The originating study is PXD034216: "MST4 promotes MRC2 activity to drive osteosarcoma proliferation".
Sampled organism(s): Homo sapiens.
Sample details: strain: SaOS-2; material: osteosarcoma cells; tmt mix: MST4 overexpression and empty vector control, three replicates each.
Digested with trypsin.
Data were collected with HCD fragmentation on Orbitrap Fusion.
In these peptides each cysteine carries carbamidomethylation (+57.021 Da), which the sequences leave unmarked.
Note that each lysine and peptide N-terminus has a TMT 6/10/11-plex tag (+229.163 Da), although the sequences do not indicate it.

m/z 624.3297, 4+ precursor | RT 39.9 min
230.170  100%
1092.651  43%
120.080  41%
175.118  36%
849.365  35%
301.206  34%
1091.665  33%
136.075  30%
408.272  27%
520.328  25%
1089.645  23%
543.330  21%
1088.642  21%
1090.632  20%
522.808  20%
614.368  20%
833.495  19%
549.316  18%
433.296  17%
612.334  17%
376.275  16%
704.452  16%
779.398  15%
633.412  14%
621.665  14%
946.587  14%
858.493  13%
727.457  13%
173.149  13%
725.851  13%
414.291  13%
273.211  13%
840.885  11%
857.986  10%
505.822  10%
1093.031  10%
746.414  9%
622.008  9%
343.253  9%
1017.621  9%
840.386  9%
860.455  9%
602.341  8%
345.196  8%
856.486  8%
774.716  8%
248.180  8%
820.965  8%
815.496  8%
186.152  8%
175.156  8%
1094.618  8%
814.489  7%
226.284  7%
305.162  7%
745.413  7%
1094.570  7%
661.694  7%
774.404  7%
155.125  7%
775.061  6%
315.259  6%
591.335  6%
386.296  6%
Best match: IKDNDKEDGCFYFR
Posterior probability: 0.90
Mods: only the fixed ones
Calculated monoisotopic mass: 2493.2931 Da
Error: -1.4 ppm
Explained intensity: 37%
Backbone bonds with an ion: 6 of 13
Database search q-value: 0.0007
Species: Homo sapiens
Observed mass: 2493.290 Da
Peak assignments: 120.080 [immonium F], 136.075 [immonium Y], 175.118 [y1], 230.170 [whole tag], 305.162 [y2-17], 315.259 [a1], 343.253 [b1], 408.272 [b3^2+], 522.808 [b5^2+], 549.316 [b8^3+], 621.665 [b10^3+], 725.851 [y9^2+], 840.386 [y11^2+], 840.885 [y11^2+ iso1], 849.365 [y6]